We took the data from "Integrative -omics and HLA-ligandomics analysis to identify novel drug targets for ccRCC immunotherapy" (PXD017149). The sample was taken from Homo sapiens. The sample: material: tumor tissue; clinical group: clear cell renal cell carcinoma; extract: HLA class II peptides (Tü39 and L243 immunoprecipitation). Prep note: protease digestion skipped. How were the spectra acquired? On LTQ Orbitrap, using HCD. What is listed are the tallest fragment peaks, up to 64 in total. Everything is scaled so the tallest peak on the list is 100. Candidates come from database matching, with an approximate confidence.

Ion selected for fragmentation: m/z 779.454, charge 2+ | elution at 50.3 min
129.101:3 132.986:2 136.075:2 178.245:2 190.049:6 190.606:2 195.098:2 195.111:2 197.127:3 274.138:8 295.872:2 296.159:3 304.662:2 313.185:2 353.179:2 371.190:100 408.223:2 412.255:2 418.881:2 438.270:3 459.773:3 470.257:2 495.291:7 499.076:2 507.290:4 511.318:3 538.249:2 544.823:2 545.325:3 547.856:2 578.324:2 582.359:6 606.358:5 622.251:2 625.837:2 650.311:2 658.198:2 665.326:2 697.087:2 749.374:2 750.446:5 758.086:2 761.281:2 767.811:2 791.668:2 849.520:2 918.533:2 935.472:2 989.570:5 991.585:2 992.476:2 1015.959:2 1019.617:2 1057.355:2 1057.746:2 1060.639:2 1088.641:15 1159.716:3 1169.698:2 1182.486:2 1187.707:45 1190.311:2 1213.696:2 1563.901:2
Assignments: y3 274.138, y4 371.190, y5 470.257, b2 197.127, b4 412.255, b5 511.318, b6 582.359, b8 750.446, b10 918.533, b10²⁺ 459.773, b11 989.570, b11²⁺ 495.291, b12 1088.641, b12²⁺ 544.823, b13 1187.707, y4-H2O 353.179, b13-H2O 1169.698, a12 1060.639, a13 1159.716, internal-PP 195.111, internal-PPT 296.159, internal-PSK 313.185, internal-PAPAA 408.223, internal-PAAVV 438.270, internal-PAPAAV 507.290, b12²⁺ 13C 545.325
Suggested sequence: VPSKVAPAPAAVVPPTG (99%)
Modifications: none; Molecular formula: C72H120N18O20; Monoisotopic mass: 1556.8926 Da; Share of listed intensity explained: 75%; Bonds covered: 10 of 16; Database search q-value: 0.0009; Species: Homo sapiens; Precursor neutral mass: 1556.893 Da